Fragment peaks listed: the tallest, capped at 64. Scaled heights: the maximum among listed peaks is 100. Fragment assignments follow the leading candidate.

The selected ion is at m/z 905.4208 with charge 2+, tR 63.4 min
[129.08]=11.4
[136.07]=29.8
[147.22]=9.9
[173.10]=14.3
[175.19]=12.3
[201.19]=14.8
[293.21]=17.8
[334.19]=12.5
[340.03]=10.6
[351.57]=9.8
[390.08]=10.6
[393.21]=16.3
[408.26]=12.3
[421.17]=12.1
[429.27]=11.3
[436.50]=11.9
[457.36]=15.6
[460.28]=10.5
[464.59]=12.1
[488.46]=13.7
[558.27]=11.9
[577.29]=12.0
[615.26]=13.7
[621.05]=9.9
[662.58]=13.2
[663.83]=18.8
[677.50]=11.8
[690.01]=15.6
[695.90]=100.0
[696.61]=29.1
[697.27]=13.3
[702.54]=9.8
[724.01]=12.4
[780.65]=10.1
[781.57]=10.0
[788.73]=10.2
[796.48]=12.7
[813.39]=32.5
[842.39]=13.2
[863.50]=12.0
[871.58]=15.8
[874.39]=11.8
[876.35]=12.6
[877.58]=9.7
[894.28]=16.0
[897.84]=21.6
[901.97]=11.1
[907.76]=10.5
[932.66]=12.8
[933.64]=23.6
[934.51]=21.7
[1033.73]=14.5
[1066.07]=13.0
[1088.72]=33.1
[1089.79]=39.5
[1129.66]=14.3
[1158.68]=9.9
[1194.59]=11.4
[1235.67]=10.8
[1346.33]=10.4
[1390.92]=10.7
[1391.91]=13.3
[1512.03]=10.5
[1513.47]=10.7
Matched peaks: 136.07 immonium Y, 933.64 y9, 393.21 a4, 876.35 y8, 175.19 y1, 421.17 b4, 129.08 b2
Proposed sequence: AGYEPVM[Oxidation]LGSDLEGEAR
Confidence: 0.90
Precursor error: +1.1 ppm | Intensity explained: 12% | Observed mass: 1808.827 Da

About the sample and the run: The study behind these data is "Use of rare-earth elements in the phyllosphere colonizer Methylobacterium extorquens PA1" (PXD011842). The specimen is from Methylorubrum extorquens PA1. Recorded for this sample: strain: PA1; material: bacterial cells. Enzyme: trypsin. The fragmentation method was HCD, and the measurements were made on Orbitrap Fusion. Fragment tolerance: 0.5 m/z.